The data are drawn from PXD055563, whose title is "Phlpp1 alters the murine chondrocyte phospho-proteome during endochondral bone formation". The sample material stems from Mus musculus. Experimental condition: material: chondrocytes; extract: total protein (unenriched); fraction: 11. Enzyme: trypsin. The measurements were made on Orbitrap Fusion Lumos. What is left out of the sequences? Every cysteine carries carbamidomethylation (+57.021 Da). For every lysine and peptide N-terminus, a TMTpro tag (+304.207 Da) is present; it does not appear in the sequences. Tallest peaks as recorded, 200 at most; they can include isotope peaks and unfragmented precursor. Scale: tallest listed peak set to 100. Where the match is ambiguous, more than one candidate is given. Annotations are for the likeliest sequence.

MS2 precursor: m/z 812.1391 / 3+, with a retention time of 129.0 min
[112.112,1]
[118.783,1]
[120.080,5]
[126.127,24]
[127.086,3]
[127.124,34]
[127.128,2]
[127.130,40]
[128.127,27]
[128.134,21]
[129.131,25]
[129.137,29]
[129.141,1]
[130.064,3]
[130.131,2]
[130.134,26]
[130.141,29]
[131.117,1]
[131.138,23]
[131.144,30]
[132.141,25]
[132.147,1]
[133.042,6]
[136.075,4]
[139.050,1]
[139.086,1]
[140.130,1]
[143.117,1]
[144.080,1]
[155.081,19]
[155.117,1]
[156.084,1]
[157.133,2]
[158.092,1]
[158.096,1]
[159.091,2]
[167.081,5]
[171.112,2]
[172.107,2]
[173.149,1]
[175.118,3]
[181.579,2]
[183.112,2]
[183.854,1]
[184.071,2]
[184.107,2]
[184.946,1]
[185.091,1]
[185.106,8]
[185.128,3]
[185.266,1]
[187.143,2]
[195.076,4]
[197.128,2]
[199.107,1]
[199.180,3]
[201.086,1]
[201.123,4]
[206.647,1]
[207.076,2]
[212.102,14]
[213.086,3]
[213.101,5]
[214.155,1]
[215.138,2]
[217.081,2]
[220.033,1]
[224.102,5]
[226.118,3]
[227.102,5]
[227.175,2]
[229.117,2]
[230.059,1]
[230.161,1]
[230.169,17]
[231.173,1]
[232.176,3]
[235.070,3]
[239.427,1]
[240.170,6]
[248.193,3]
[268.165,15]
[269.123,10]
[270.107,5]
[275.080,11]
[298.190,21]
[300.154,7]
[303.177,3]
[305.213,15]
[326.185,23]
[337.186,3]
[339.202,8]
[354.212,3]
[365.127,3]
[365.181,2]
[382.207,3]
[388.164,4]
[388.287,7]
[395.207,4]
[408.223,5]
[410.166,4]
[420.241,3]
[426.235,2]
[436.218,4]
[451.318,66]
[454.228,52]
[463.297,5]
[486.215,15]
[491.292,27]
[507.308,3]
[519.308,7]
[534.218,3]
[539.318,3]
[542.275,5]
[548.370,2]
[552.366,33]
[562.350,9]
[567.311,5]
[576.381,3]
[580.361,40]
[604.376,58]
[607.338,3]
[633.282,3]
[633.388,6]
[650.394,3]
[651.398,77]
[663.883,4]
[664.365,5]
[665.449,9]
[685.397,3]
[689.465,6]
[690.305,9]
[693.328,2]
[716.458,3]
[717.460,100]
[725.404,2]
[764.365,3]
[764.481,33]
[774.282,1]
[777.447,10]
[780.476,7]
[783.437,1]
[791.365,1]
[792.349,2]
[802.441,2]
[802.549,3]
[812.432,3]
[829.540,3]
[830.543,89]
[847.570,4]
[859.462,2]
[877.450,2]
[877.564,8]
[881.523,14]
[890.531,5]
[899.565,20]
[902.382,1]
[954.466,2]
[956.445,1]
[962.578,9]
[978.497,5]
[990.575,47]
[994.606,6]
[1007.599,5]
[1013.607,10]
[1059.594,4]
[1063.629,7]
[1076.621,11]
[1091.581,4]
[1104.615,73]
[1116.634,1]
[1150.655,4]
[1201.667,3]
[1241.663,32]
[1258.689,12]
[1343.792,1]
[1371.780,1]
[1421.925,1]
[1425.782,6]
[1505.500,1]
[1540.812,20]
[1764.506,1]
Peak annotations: 451.318 = y1, 580.361 = y2, 651.398 = y3, 764.481 = y4, 877.564 = y5, 1063.629 = y7, 491.292 = b1, 604.376 = b2, 717.460 = b3, 830.543 = b4, 990.575 = b5, 1104.615 = b6, 1201.667 = b7, 1258.689 = b8, 1371.780 = b9, 562.350 = y2-H2O, 633.388 = y3-H2O, 1241.663 = b8-NH3, 1425.782 = b10-NH3, 1540.812 = b11-NH3, 463.297 = a1, 576.381 = a2, 689.465 = a3, 802.549 = a4, 962.578 = a5, 1076.621 = a6, 127.086 = int PG-CO, 143.117 = int GL-CO, 155.081 = int PG, 157.133 = int LA-CO, 171.112 = int GL, 184.107 = int NP-CO, 185.128 = int LA, 199.180 = int LL-CO, 201.086 = int AE, 201.123 = int DL-CO, 212.102 = int NP, 227.175 = int LL, 229.117 = int DL, 268.165 = int PGL, 269.123 = int NPG, 275.080 = int CN, 300.154 = int LAD, 339.202 = int PGLA, 382.207 = int NPGL, 388.164 = int LCN, 454.228 = int PGLAD, 567.311 = int PGLADL, 133.042 = C(cam) immonium, 159.091 = W immonium, 305.213 = tag ion, 126.127 = reporter ion, 127.124 = reporter ion, 127.128 = reporter ion, 127.130 = reporter ion, 128.127 = reporter ion, 128.134 = reporter ion, 129.131 = reporter ion, 129.137 = reporter ion, 129.141 = reporter ion, 130.131 = reporter ion, 130.134 = reporter ion, 130.141 = reporter ion, 131.138 = reporter ion, 131.144 = reporter ion, 132.141 = reporter ion, 132.147 = reporter ion, 156.084 = int PG isotope
What it could be: {"WLLLCNPGLADLIAEK": 0.99}
Modifications: only the fixed ones; Elemental formula: C100[13C]14H186N22[15N]4O29S; Calculated mass: 2433.3951 Da; Mass error: +0.2 ppm; Matched intensity: 74%; Cleavages seen: 14 of 15; Observed mass: 2433.395 Da; Residues the ladder does not order: A10-D11